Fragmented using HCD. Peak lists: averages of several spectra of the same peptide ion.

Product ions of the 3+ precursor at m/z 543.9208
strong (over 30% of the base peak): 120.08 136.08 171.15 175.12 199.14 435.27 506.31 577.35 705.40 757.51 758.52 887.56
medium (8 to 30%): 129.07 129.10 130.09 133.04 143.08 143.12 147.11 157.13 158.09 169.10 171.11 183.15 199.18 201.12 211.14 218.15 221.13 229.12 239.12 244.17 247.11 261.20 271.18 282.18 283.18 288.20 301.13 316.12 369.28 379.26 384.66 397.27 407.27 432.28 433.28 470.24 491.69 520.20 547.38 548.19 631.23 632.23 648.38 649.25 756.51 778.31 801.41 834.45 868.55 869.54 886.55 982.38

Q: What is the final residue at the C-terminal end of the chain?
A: R, that is, arginine.

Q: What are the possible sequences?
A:
- C[Carbamidomethyl]SYHTFEGAAAFLR: 99%

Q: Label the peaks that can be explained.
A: 120.08 imm. F | 506.31 y4 | 577.35 y5 | 175.12 y1 | 705.40 y7 | 435.27 y3 | 136.08 imm. Y | 133.04 a1 | 288.20 y2 | 271.18 y2-NH3 | 648.38 y6 | 834.45 y8 | 649.25 b5 | 548.19 b4 | 143.08 int. AA | 301.13 int. YH | 158.09 y1-NH3 | 982.38 b8 | 129.07 int. GA | 316.12 b5-H2O++ | 520.20 a4 | 239.12 int. HT | 491.69 b8++ | 778.31 b6-H2O | 631.23 b5-H2O

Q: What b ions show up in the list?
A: b4, b5 and b8.

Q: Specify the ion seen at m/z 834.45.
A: The peak at m/z 834.45 comes from y8, that is, the last 8 residues (EGAAAFLR), charge 1+.

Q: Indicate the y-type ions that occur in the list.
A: y1, y2, y3, y4, y5, y6, y7 and y8.

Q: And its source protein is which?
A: Bacterial non-heme ferritin (ftnA, P0A998), residues 31 to 44.